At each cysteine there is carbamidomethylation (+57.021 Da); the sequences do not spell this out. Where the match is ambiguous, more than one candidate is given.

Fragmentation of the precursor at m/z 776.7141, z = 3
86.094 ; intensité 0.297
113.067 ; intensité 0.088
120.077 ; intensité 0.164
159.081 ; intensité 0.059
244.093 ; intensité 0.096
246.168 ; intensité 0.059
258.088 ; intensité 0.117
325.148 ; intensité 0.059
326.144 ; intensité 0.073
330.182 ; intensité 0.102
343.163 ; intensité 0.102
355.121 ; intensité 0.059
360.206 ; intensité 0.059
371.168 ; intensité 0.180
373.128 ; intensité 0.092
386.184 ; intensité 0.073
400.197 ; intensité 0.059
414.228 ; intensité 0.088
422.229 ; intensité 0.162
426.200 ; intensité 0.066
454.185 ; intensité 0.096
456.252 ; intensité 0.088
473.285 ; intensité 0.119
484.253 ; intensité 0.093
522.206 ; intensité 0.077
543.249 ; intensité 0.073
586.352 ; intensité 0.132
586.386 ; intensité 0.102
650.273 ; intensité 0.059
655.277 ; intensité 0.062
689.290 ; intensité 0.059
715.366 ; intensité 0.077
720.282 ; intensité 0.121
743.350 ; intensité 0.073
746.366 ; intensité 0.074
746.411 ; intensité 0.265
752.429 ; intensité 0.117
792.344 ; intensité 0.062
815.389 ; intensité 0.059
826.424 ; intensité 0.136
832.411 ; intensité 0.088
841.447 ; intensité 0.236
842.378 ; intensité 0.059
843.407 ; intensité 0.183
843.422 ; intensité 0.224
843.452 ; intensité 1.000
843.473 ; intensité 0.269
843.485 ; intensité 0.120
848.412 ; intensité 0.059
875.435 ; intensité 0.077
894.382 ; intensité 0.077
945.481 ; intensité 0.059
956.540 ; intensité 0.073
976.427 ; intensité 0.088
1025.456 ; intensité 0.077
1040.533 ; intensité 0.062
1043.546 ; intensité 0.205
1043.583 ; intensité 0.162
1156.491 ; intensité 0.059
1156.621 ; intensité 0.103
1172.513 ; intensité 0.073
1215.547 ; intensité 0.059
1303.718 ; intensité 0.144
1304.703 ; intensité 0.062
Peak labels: 843.422 is y5, 1043.546 is y7 +SL, 1156.621 is y8 +I, 715.366 is y10^2+ +LC, 1172.513 is b9, 743.350 is b12^2+ +ISL, 86.094 is imm(L/I)
Peptide matches:
#1 EYRDHPTLCISLYRYWR, probability 90%
Precursor mass error: -2.8 ppm
Matched intensity: 14%
Source protein: Poly(A)-specific ribonuclease PNLDC1 (PNLDC1, Q8NA58)
Residues: 474-490
Precursor neutral mass: 2327.120 Da
Stretches of unproven order: E1-T7, L8-C9, S11-L12, Y13-R17

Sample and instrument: The biological material was derived from Homo sapiens. Experimental condition: strain: 201B7 induced pluripotent stem cell line (passage 32); material: cell lysate tryptic digest. The proteins underwent trypsin digestion. Spectra from TripleTOF 5600.